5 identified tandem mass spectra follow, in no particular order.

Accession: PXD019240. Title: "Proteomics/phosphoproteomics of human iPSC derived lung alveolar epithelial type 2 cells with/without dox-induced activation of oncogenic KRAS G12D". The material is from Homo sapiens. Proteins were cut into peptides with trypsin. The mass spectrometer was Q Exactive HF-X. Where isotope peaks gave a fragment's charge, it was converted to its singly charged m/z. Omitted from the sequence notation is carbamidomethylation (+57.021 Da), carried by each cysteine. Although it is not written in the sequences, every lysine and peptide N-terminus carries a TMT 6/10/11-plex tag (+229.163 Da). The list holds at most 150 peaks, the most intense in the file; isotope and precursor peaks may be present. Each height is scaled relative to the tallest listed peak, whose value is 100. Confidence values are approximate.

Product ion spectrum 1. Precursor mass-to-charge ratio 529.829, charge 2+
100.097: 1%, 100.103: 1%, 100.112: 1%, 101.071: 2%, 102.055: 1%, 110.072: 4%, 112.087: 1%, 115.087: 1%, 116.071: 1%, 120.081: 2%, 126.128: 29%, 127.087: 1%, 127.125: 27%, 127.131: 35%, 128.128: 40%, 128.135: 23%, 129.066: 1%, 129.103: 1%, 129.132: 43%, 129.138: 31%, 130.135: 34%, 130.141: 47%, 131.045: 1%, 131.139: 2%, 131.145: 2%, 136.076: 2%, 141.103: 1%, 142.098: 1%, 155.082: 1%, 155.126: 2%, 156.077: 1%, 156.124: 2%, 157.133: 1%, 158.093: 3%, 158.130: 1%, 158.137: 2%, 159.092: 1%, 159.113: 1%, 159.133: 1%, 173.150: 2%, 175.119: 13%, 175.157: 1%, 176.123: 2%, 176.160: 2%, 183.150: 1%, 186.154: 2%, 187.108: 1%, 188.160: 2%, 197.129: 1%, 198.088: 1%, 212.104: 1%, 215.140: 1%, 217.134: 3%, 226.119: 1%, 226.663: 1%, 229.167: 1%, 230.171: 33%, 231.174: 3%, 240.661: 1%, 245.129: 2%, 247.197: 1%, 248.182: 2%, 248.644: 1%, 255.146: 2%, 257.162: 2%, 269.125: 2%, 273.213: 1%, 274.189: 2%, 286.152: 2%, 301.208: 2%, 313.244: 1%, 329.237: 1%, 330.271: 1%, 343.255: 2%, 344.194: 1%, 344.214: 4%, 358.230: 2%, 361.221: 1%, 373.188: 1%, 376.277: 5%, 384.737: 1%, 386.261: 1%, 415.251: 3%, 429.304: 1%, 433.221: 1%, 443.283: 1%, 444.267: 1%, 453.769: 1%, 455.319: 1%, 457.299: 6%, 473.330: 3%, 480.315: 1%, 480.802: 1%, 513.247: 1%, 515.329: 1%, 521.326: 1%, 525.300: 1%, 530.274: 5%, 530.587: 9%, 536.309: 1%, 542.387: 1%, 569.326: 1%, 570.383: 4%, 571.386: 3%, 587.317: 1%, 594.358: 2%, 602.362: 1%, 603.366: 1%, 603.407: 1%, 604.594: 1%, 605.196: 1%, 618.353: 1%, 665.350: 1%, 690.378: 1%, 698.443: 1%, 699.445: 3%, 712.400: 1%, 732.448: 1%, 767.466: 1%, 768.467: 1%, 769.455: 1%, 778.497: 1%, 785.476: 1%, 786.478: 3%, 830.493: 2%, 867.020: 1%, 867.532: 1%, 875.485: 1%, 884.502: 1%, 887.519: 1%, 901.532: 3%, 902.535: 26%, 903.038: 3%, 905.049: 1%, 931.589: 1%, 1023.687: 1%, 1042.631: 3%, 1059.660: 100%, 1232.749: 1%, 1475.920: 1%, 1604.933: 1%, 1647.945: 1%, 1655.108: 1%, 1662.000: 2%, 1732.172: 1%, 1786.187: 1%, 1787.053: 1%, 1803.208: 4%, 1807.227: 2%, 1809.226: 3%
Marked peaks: reporter = 130.141, reporter = 129.132, reporter = 128.128, reporter = 127.131, reporter = 130.135, tag ion = 230.171, reporter = 129.138, reporter = 126.128, reporter = 127.125, reporter = 128.135, y1 = 175.119, b2 = 457.299, b3 = 570.383, b1 = 344.214, y1-NH3 = 158.093, b3 iso1 = 571.386, tag ion iso1 = 231.174, reporter = 131.139, reporter = 131.145, y1 iso1 = 176.123, Imm-Q = 101.071, y6++ = 358.230, y2 = 274.189, y2-NH3 = 257.162, b4 = 698.443, y3-NH3 = 344.194, Imm-R-NH3 = 112.087, b5 = 785.476, a2 = 429.304, y3 = 361.221, a3 = 542.387, y5 = 602.362, b5-H2O = 767.466
Top candidate: NLIQSVR
Posterior probability: 0.85
Mods: only the fixed ones
Share of listed intensity explained: 58%
Cleavages seen: 6 of 6
Species: Homo sapiens

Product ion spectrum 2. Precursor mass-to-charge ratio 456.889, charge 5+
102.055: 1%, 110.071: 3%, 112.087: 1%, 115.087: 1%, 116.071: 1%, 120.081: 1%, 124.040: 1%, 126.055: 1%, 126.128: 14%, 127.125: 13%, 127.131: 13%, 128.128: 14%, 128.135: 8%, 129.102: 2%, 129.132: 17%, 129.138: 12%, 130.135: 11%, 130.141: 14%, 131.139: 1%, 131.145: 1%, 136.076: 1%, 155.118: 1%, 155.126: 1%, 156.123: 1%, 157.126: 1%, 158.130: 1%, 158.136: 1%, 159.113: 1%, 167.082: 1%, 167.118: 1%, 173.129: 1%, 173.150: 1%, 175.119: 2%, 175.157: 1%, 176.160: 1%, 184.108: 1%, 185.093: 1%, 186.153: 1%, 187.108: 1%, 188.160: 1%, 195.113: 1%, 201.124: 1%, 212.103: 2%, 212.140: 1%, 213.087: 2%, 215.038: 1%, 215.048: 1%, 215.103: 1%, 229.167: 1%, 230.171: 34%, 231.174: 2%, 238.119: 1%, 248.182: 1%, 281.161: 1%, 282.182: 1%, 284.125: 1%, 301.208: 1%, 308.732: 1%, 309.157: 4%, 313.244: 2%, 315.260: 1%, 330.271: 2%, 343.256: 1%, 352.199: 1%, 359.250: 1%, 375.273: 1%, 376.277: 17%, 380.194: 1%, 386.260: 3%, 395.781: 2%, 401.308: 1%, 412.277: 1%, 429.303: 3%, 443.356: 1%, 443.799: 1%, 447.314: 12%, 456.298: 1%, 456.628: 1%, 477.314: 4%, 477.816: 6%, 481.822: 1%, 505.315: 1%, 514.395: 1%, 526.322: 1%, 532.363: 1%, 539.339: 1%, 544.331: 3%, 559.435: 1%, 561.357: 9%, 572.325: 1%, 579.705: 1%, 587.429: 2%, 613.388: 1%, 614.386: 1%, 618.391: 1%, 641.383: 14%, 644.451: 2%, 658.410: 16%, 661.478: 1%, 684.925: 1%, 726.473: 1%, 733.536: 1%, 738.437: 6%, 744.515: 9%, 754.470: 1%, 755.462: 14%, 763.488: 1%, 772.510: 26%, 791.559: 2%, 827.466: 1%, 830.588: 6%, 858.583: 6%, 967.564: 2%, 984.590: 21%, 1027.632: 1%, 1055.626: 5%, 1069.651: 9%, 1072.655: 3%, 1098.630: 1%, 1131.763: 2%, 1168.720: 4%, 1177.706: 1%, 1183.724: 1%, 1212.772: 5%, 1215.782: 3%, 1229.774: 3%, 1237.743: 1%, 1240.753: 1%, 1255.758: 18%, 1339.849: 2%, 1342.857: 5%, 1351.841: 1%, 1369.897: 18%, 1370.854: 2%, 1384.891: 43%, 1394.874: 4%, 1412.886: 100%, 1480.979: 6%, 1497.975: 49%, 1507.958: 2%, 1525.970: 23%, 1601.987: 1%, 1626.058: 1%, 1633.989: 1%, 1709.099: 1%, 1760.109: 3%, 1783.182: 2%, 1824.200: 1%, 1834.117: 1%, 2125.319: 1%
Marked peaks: b7 = 1412.886, a8 = 1497.975, a7 = 1384.891, tag ion = 230.171, b3 = 772.510, b8 = 1525.970, b5 = 984.590, reporter = 129.132, y1 = 376.277, y4 = 658.410, reporter = 128.128, y4-NH3 = 641.383, reporter = 126.128, reporter = 130.141, y5 = 755.462, reporter = 127.125, reporter = 127.131, reporter = 129.138, y2 = 447.314, reporter = 130.135, y3 = 561.357, a3 = 744.515, reporter = 128.135, y5-NH3 = 738.437, b6 = 1055.626, b7-H2O = 1394.874, int(PPN) = 309.157, y3-NH3 = 544.331, y2-H2O = 429.303, int(PN) = 212.103, b2 = 644.451, b5-NH3 = 967.564, tag ion iso1 = 231.174, int(PD) = 213.087, b8-H2O = 1507.958, b1 = 587.429, a1 = 559.435, int(PP) = 195.113, b11 = 1834.117, a6 = 1027.632, int(PDA) = 284.125, int(PN-CO) = 184.108, int(PP-CO) = 167.118, reporter = 131.139, reporter = 131.145, b8++ = 763.488, y1-NH3 = 359.250, int(PD-CO) = 185.093, int(PDAKI) = 754.470, int(PPNA) = 380.194
Top candidate: KGQPDAKIPPNAK
Posterior probability: 0.99
Mods: only the fixed ones
Share of listed intensity explained: 76%
Cleavages seen: 11 of 12
Species: Homo sapiens

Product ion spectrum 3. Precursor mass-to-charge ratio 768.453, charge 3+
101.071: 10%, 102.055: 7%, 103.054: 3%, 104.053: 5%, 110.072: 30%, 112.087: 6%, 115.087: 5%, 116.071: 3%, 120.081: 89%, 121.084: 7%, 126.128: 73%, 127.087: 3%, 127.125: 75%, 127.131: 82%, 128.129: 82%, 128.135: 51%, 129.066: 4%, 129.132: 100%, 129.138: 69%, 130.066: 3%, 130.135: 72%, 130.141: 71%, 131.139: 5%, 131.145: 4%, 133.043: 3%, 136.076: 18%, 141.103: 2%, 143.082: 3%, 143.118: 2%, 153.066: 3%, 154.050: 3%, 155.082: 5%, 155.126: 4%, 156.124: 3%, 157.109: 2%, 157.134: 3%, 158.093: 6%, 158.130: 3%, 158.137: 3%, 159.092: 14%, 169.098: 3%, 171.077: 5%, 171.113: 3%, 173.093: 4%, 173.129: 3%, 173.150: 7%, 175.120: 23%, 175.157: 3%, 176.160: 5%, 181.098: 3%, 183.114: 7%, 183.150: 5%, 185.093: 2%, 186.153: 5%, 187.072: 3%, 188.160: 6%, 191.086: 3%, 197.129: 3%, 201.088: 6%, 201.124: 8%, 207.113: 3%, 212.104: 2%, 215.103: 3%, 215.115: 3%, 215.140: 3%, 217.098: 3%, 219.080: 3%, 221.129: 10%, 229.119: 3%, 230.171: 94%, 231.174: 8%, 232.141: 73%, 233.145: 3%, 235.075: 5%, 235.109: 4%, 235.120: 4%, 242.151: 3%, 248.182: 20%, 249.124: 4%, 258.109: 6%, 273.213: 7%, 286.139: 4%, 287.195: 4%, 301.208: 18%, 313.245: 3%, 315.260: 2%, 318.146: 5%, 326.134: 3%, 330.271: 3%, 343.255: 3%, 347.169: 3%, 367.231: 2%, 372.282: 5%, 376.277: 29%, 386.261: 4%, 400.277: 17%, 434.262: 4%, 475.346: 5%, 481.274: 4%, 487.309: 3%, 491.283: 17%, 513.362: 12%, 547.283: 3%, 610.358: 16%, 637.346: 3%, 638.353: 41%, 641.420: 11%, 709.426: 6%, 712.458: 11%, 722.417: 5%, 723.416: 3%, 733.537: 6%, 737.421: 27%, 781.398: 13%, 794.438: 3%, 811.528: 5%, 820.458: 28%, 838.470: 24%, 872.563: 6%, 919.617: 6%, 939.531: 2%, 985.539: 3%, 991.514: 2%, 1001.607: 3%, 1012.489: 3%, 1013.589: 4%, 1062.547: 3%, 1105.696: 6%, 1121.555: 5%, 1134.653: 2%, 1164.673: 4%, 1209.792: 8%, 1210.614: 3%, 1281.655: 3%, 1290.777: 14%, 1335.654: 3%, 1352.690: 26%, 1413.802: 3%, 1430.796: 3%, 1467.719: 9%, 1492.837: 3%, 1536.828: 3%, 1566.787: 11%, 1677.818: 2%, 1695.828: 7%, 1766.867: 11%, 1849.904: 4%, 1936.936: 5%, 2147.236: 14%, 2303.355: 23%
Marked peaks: reporter = 129.132, tag ion = 230.171, reporter = 127.131, reporter = 128.129, reporter = 127.125, reporter = 126.128, reporter = 130.135, reporter = 130.141, reporter = 129.138, reporter = 128.135, y1 = 376.277, precursor = 2303.355, b1 = 301.208, b2 = 400.277, y6 = 1290.777, Imm-W = 159.092, b3 = 513.362, b5 = 712.458, b4 = 641.420, Imm-Q = 101.071, tag ion iso1 = 231.174, a1 = 273.213, y3 = 919.617, y4 = 1105.696, y2 = 733.537, reporter = 131.139, a2 = 372.282, b6 = 811.528, b8 = 1013.589, reporter = 131.145, y8 = 1492.837
Top candidate: AVLQAVSDGQWWKK
Posterior probability: 0.99
Mods: only the fixed ones
Share of listed intensity explained: 53%
Cleavages seen: 11 of 13
Species: Homo sapiens

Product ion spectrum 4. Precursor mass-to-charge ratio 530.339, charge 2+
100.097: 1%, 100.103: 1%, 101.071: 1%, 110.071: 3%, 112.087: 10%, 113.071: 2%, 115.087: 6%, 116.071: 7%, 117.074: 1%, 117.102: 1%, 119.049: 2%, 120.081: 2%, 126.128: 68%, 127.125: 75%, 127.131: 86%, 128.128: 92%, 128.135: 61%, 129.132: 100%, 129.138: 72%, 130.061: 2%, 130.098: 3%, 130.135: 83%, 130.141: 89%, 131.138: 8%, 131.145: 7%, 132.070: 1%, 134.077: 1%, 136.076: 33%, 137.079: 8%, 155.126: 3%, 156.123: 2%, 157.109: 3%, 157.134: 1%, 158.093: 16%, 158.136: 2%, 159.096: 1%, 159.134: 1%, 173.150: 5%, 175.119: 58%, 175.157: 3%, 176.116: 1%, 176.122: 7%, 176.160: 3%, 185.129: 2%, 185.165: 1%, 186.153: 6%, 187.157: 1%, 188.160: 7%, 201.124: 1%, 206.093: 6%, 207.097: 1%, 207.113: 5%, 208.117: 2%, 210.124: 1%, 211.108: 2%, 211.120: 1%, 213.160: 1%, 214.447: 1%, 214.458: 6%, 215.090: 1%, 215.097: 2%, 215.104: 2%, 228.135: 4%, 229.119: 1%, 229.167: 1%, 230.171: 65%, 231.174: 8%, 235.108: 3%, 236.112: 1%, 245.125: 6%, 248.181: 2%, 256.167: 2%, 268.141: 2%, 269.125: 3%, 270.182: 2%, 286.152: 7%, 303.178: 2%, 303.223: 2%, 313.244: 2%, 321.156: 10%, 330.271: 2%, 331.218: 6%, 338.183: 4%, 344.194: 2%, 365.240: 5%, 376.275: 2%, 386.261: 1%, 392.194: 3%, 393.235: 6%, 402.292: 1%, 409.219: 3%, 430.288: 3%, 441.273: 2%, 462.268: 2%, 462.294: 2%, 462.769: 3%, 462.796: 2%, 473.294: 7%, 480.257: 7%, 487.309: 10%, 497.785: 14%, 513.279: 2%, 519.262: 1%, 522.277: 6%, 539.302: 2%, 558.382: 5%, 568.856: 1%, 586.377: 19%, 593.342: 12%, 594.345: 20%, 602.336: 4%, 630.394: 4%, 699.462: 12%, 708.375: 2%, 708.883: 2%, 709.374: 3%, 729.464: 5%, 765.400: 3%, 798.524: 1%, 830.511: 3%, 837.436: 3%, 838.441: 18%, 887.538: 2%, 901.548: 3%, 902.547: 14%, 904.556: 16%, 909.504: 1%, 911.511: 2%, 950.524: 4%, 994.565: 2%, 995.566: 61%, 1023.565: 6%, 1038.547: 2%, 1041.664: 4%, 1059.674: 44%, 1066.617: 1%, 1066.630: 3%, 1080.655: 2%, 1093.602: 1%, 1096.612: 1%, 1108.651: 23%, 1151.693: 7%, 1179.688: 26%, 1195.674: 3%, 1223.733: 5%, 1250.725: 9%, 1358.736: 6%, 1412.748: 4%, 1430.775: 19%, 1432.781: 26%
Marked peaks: reporter = 129.132, reporter = 128.128, reporter = 130.141, reporter = 127.131, reporter = 130.135, reporter = 127.125, reporter = 129.138, reporter = 126.128, tag ion = 230.171, reporter = 128.135, y1 = 175.119, precursor = 1059.674, b4 = 586.377, y1-NH3 = 158.093, b5 = 699.462, Imm-R-NH3 = 112.087, b3 = 487.309, reporter = 131.138, tag ion iso1 = 231.174, y1 iso1 = 176.122, reporter = 131.145, y2-NH3 = 245.125, b1 = 331.218, a4 = 558.382, y7 = 729.464, y6 = 630.394, b2 = 430.288, y1-H2O = 157.109, a1 = 303.223, y3-NH3 = 344.194, a2 = 402.292, y1-NH3 iso1 = 159.096, b6 = 798.524
Top candidate: TVGVIVSR
Posterior probability: 0.99
Mods: only the fixed ones
Share of listed intensity explained: 64%
Cleavages seen: 7 of 7
Species: Homo sapiens

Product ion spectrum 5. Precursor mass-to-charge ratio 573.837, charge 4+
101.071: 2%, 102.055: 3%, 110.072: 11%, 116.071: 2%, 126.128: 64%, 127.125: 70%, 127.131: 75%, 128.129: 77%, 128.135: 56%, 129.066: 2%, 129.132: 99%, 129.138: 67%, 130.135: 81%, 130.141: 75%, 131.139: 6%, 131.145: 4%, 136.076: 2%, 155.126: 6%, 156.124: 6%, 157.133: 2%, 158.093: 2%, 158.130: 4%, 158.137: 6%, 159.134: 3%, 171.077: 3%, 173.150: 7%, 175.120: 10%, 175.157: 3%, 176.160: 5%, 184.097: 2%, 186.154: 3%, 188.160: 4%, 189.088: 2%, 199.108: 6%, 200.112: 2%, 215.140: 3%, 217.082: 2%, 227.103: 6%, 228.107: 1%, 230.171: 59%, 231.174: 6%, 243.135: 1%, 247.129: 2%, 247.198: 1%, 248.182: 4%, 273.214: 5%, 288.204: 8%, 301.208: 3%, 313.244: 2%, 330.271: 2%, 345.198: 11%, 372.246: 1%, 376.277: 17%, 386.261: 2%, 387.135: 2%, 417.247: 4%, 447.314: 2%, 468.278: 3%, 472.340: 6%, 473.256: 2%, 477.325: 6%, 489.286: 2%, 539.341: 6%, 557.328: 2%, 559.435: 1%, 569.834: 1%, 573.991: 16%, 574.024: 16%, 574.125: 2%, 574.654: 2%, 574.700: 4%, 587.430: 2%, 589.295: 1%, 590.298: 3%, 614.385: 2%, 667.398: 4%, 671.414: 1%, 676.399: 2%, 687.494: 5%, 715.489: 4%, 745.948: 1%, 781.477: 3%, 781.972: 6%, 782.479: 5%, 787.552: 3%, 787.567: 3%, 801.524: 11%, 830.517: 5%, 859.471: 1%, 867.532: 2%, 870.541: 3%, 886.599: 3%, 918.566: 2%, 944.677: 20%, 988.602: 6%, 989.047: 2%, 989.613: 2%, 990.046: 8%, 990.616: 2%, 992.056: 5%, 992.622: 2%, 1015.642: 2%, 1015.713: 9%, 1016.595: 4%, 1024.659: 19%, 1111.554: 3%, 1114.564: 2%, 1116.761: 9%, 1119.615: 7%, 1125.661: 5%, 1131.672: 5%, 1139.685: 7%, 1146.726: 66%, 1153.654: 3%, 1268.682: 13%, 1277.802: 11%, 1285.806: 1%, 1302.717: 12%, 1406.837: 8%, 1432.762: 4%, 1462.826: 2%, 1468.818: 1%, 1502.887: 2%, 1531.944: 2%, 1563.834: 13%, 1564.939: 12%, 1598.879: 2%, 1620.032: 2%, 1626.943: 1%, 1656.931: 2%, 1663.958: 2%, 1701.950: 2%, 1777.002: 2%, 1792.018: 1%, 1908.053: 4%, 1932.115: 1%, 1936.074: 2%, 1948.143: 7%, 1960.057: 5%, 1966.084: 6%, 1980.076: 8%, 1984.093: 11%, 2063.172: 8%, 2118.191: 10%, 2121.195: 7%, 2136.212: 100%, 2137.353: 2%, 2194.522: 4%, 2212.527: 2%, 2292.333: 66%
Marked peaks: reporter = 129.132, reporter = 130.135, reporter = 128.129, reporter = 130.141, reporter = 127.131, reporter = 127.125, reporter = 129.138, precursor = 2292.333, reporter = 126.128, tag ion = 230.171, reporter = 128.135, y4 = 1024.659, y1 = 376.277, b6 = 1268.682, b1 = 345.198, Imm-H = 110.072, y9 = 1948.143, y5 = 1139.685, a4 = 988.602, tag ion iso1 = 231.174, reporter = 131.139, y2 = 539.341, b3 = 830.517, a5 = 1125.661, y3 = 667.398, b4 = 1016.595, reporter = 131.145, b5 = 1153.654, y7 = 1462.826, a4 iso2 = 990.616, a4 iso1 = 989.613, Imm-Q = 101.071, b2 = 473.256, Imm-Y = 136.076
Top candidate: DQKWHDKQYK
Posterior probability: 0.90
Mods: only the fixed ones
Share of listed intensity explained: 59%
Cleavages seen: 9 of 9
Species: Homo sapiens